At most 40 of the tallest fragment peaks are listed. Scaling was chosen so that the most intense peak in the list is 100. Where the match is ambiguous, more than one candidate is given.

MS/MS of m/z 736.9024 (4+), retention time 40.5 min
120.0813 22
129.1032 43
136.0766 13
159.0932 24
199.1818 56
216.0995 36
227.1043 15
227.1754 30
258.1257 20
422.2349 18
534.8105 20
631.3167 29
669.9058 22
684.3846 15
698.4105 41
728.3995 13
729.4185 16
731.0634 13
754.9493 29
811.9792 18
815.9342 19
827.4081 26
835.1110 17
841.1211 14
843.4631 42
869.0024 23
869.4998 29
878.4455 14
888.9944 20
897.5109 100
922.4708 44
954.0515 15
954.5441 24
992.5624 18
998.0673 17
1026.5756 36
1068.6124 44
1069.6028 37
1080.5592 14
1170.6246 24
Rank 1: LISQYSDSGSIGNNLGDLLREALAKPGR, 90%
Mods: none | Formula: C126H210N38O43 | Calculated monoisotopic mass: 2943.5414 Da | Precursor mass error: +13.3 ppm | Source protein: DNA topoisomerase 3 (topB, A0A8S0VX17) | Position in protein: 659-686 | Organism: Acididesulfobacillus acetoxydans
Fragment ions:
immonium Y	136.0766
a2	199.1818
SQ internal	216.0995
b2	227.1754
y12^2	669.9058
y20^3	684.3846
y13^2	698.4105
y14^2	754.9493
y15^2	811.9792
y24^3	835.1110
y16^2	869.0024
y16^2 iso1	869.4998
y17-NH3^2	888.9944
y17^2	897.5109
y18^2	954.0515
y21^2	1069.6028
y23^2	1170.6246

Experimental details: The sample was taken from Acididesulfobacillus acetoxydans. The digestion used trypsin. The mass spectrometer used was Orbitrap Exploris 480, with HCD as the fragmentation method.